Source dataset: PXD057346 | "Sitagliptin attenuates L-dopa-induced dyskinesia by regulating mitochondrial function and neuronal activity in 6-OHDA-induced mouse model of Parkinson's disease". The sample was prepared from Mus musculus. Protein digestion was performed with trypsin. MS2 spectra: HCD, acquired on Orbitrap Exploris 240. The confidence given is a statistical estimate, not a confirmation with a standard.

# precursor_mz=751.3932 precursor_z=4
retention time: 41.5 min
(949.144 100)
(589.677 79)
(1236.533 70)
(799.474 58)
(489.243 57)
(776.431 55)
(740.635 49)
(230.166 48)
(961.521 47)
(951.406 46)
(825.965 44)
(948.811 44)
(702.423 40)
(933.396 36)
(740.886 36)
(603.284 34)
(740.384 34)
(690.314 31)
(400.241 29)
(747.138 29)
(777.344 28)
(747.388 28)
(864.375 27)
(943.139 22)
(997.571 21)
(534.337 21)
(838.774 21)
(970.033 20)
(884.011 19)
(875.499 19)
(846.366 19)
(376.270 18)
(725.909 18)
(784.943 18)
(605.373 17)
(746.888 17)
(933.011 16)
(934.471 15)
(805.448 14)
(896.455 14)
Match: (tmt)-SGDNSSSSLGDVVTGTRRPTPPASAK(tmt), 99%
Chemical formula: C119[13C]8H214N36[15N]2O45
Monoisotopic mass: 3001.5834 Da
Precursor mass error: -13.2 ppm
Backbone bonds with an ion: 15 of 25
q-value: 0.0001
Protein: Voltage-dependent L-type calcium channel subunit beta-1 (Cacnb1, Q8R3Z5)
Protein's organism: Mus musculus
Measured neutral mass: 3001.544 Da
Residues whose order the peaks leave open: S1-D3, G10-D11, T14-R18, P19-T20, S24-A25
Peak annotations:
230.166  intact tag
376.270  y(1)
400.241  y(6)²⁺
489.243  b(3)
534.337  y(3)
589.677  y(15)³⁺
603.284  b(4)
605.373  y(4)
690.314  b(5)
702.423  y(5)
725.909  y(12)-NH3²⁺
746.888  p-H2O⁴⁺
747.138  p-NH3⁴⁺
747.388  p-NH3⁴⁺ M+1
776.431  y(13)-NH3²⁺
777.344  b(6)
784.943  y(13)²⁺
799.474  y(6)
825.965  y(14)-NH3²⁺
838.774  y(23)³⁺
846.366  b(7)-H2O
864.375  b(7)
875.499  y(15)-NH3²⁺
884.011  y(15)²⁺
933.011  y(16)-NH3²⁺
933.396  b(8)-H2O
951.406  b(8)
961.521  y(17)-NH3²⁺
970.033  y(17)²⁺
997.571  y(8)
1236.533  b(11)